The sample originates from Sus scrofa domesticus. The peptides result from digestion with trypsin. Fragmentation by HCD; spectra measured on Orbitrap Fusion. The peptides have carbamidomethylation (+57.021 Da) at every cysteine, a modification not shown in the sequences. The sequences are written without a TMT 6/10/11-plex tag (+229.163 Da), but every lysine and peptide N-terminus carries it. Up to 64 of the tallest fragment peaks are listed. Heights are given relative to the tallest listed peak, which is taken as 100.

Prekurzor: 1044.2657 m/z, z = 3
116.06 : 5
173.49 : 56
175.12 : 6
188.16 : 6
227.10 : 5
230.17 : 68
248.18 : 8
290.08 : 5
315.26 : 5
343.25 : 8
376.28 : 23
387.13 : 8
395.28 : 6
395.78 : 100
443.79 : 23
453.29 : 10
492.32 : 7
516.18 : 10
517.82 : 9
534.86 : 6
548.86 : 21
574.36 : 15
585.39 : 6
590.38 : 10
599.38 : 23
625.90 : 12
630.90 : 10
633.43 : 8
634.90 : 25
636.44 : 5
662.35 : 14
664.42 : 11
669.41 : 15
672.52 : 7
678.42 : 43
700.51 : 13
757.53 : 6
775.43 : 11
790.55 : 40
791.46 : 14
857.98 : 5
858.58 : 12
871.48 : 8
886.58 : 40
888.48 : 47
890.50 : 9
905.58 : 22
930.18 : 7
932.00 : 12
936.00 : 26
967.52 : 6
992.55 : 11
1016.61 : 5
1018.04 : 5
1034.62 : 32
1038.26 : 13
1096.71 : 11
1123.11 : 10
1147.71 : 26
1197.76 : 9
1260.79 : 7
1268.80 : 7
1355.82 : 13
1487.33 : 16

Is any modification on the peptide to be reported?
Nope.

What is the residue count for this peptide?
The peptide has 20 residues.

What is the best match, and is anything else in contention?
LKGEPLTASPECEIIEDGKK (0.99)

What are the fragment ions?
int. EP	227.10
intact tag	230.17
int. EC	290.08
a1	315.26
b1	343.25
y1	376.28
int. PEC	387.13
y3^2+	395.78
b4^2+	443.79
y4^2+	453.29
b5^2+	492.32
int. PECE	516.18
y5^2+	517.82
b6^2+	548.86
y6^2+	574.36
b7-H2O^2+	590.38
b7^2+	599.38
b8-H2O^2+	625.90
y7^2+	630.90
b8^2+	634.90
b9-H2O^2+	669.41
a2	672.52
b9^2+	678.42
b2	700.51
b3	757.53
y9^2+	775.43
y3	790.55
b11^2+	791.46
a4	858.58
b12^2+	871.48
b4	886.58
y11^2+	888.48
y4	905.58
y19^3+	930.18
y12^2+	932.00
b13^2+	936.00
y13^2+	967.52
b14^2+	992.55
y5-H2O	1016.61
y14^2+	1018.04
y5	1034.62
prec-H2O^3+	1038.26
b6	1096.71
y16^2+	1123.11
y6	1147.71
b7	1197.76
y7	1260.79
b8	1268.80
b9	1355.82